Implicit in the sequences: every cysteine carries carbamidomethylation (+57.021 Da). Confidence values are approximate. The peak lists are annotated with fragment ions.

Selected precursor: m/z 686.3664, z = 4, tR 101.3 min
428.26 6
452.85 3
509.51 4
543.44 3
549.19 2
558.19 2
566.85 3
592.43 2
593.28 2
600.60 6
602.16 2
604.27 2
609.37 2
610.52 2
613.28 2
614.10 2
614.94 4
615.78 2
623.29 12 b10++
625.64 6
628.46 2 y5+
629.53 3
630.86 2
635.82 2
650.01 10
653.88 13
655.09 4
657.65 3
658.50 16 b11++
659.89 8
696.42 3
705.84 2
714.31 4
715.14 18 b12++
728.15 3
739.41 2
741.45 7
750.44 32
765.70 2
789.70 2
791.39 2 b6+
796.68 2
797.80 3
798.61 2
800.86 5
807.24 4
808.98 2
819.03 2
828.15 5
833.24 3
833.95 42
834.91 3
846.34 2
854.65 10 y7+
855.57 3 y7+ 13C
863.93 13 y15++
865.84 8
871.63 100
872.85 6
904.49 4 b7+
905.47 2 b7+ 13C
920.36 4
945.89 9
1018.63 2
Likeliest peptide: DNKCSWIINLALAKCTPEQRVIL (confident)
Modified residues: only the fixed ones
Molecular formula: C120H200N34O35S2
Calculated monoisotopic mass: 2741.4357 Da
Error: +0.3 ppm
Intensity explained: 19%
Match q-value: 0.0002
Protein: Farnesyl pyrophosphate synthase (fps1, O14230)
Neutral mass: 2741.436 Da
Order not shown by the fragments: D1-W6, N9-L10, A13-T16, P17-E18, Q19-L23

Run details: The sample is from Schizosaccharomyces pombe OY26. Sample conditions: strain: oy26; material: whole cell lysate; extract: in-gel digest with AspN. Enzymatic digestion was performed using Asp-N. Instrument used: LTQ Orbitrap Elite. Fragmentation used: CID. Expect fragment mass errors of up to 0.5 m/z.